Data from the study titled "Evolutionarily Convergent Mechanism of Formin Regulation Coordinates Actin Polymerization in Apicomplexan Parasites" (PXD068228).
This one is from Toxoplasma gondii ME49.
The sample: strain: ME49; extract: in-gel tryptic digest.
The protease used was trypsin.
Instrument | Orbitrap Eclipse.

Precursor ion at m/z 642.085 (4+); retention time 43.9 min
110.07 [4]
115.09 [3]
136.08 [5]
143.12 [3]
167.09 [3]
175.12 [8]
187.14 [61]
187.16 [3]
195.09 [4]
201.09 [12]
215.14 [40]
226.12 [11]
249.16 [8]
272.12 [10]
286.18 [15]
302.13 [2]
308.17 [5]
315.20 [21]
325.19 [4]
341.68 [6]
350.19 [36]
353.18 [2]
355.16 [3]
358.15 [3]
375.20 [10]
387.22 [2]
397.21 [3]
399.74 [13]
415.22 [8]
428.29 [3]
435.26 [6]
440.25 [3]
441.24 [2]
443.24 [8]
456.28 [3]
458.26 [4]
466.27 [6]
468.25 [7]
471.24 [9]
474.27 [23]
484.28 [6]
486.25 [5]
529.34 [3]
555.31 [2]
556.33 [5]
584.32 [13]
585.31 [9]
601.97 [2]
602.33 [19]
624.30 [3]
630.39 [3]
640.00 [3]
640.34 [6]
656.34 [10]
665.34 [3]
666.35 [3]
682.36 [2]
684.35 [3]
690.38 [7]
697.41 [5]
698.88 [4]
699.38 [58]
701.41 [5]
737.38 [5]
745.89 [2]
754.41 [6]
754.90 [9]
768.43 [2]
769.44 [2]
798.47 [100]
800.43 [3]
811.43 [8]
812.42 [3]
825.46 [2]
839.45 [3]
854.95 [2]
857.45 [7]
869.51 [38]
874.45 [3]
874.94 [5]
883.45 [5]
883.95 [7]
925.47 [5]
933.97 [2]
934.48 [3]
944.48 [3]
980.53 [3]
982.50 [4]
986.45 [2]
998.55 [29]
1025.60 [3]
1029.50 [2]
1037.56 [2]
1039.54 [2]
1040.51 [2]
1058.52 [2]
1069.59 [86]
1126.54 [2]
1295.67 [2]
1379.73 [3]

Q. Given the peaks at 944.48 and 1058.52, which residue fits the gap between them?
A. Subtraction gives 114.04, which matches the residue mass of asparagine (N) (114.04).

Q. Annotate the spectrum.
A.
175.12	y1+
375.20	y3+
474.27	y4+
602.33	y5+
699.38	y6+
350.19	y6++
800.43	y7+
857.45	y8+
944.48	y9+
1058.52	y10+
471.24	b4+
584.32	b5+
697.41	b6+
1025.60	b9+
1379.73	b12+
690.38	b12++
754.41	b13++
811.43	b14++
854.95	b15++
883.45	b16++
933.97	b17++
982.50	b18++
585.31	y5-NH3+
682.36	y6-NH3+
341.68	y6-NH3++
839.45	y8-H2O+
1040.51	y10-H2O+
1039.54	y19-NH3++
745.89	b13-NH3++
874.45	b16-H2O++
874.94	b16-NH3++
925.47	b17-NH3++
249.16	a2+
443.24	a4+
556.33	a5+
286.18	internal-LAT
308.17	internal-GHL
325.19	internal-PQV
355.16	internal-PEQ
358.15	internal-YGH
110.07	Imm-H
136.08	Imm-Y
754.90	b13++ isotope
883.95	b16++ isotope
934.48	b17++ isotope

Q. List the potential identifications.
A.
* LYGHLLATRPEQQNSGTPQVAER - 0.99

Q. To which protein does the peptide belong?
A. Uncharacterized protein (TGME49_314480, S8ER74), residues 248 to 270.

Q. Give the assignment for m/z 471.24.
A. The ion b4+ gives the peak at m/z 471.24; it corresponds to the first 4 residues (LYGH), charge 1+.

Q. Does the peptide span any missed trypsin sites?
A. No.